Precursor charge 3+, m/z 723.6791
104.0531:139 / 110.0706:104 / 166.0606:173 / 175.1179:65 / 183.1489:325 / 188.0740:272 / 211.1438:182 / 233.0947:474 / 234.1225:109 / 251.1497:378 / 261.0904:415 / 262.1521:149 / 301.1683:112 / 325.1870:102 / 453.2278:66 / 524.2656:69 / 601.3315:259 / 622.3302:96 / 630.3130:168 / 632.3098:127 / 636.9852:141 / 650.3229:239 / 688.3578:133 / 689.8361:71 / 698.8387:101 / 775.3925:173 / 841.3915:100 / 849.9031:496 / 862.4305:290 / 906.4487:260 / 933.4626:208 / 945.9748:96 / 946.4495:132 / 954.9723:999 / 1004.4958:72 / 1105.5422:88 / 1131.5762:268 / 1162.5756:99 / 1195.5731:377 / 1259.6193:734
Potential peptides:
  MEPLNSTHPGTAASSSPLESR, very high
Mass error: -0.6 ppm
Matched intensity: 78%
Observed mass: 2168.015 Da
Fragment assignments:
104.0531:139 (imm M) / 110.0706:104 (imm H) / 166.0606:173 (?) / 175.1179:65 (y1) / 183.1489:325 (int PL-CO) / 188.0740:272 (?) / 211.1438:182 (int PL) / 233.0947:474 (a2) / 234.1225:109 (?) / 251.1497:378 (?) / 261.0904:415 (b2) / 262.1521:149 (y2) / 301.1683:112 (y5²⁺) / 325.1870:102 (int PLN) / 453.2278:66 (?) / 524.2656:69 (?) / 601.3315:259 (y5) / 622.3302:96 (?) / 630.3130:168 (y13²⁺) / 632.3098:127 (?) / 636.9852:141 (y19³⁺) / 650.3229:239 (int PLNSTH) / 688.3578:133 (y6) / 689.8361:71 (y14-H2O²⁺) / 698.8387:101 (y14²⁺) / 775.3925:173 (y7) / 841.3915:100 (y17-NH3²⁺) / 849.9031:496 (y17²⁺) / 862.4305:290 (y8) / 906.4487:260 (y18²⁺) / 933.4626:208 (y9) / 945.9748:96 (y19-H2O²⁺) / 946.4495:132 (y19-NH3²⁺) / 954.9723:999 (y19²⁺) / 1004.4958:72 (y10) / 1105.5422:88 (y11) / 1131.5762:268 (?) / 1162.5756:99 (y12) / 1195.5731:377 (?) / 1259.6193:734 (y13)

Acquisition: The sample: run type: standard. Fragmentation | HCD. Source: synthetic peptides.